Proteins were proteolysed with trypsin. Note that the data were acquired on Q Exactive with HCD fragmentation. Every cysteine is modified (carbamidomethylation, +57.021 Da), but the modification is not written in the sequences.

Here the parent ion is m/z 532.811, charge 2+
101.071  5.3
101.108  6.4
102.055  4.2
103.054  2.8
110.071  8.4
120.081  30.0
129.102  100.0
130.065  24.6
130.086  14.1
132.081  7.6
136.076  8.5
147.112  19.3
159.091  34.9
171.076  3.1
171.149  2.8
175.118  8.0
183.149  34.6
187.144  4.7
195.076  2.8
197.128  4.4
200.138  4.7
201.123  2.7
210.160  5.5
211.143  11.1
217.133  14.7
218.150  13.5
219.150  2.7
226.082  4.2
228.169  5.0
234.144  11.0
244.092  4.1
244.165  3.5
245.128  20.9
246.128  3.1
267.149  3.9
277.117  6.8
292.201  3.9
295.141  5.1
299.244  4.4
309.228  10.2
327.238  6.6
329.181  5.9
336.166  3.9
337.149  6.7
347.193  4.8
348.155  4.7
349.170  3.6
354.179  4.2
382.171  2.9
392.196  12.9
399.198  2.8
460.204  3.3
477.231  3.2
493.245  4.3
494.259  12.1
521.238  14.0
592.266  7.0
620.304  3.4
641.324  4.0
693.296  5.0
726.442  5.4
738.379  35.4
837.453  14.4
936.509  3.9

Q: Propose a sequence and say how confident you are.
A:
1. KVVPFFEAK (0.99)

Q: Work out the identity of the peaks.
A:
a1: 101.108
immonium E: 102.055
immonium F: 120.081
y1-H2O: 129.102
y1-NH3: 130.086
y1: 147.112
y2-H2O: 200.138
y2-NH3: 201.123
b2-H2O: 210.160
b2-NH3: 211.143
y2: 218.150
b2: 228.169
a3: 299.244
b3-H2O: 309.228
b3: 327.238
y3-H2O: 329.181
y3: 347.193
internal FEA: 348.155
internal PFF: 392.196
y4-NH3: 477.231
y4: 494.259
internal PFFE: 521.238
y5: 641.324
y6: 738.379
y7: 837.453
y8: 936.509

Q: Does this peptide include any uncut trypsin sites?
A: 1: after K1.

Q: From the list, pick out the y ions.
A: y1, y2, y3, y4, y5, y6, y7 and y8.